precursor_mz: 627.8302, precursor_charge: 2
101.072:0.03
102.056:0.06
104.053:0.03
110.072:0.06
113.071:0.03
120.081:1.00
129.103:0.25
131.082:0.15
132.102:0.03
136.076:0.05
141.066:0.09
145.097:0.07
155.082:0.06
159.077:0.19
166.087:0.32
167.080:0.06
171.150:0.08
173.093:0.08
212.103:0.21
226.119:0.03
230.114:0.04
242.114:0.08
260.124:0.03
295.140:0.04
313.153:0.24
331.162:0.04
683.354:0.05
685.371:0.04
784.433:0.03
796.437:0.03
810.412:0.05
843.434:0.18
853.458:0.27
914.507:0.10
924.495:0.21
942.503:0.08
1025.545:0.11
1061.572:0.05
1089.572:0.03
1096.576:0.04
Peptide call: ASATAGLRDVFF, probability 99%
Mods: none | Formula: C57H87N15O17 | Precursor error: +4.3 ppm | Bonds covered: 9 of 11 | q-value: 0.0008 | Protein match: Peptidoglycan-associated protein (pal, A0A0K2GHI3) | Taxon: Nitrospira moscoviensis | Stretches of unproven order: A1-S2, R8-D9
Fragment annotation: 120.081 immonium F, 131.082 a2, 141.066 b2-H2O, 145.097 int. AT-CO, 155.082 int. AT-H2O, 159.077 b2, 166.087 y1, 173.093 int. AT, 212.103 b3-H2O, 230.114 b3, 242.114 int. SAT-H2O, 260.124 int. SAT, 313.153 y2, 331.162 b4, 683.354 y5, 796.437 y6, 843.434 b9, 853.458 y7, 914.507 a10, 924.495 y8, 942.503 b10, 1025.545 y9, 1061.572 a11, 1089.572 b11, 1096.576 y10

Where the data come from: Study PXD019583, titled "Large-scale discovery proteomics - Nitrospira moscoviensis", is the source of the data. Biological source: Nitrospira moscoviensis. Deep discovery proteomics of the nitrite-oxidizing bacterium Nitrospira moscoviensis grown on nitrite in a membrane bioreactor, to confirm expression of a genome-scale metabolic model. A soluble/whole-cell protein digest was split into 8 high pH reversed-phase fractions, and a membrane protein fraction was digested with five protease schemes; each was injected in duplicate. The sample: strain: M-1; genome: NZ_CP011801.1; material: cells; medium: NOB mineral salts medium with nitrite; setting: membrane bioreactor, steady state; extract: membrane protein fraction (DDM solubilised). Cleaved with chymotrypsin. What were the spectra measured on? Q Exactive.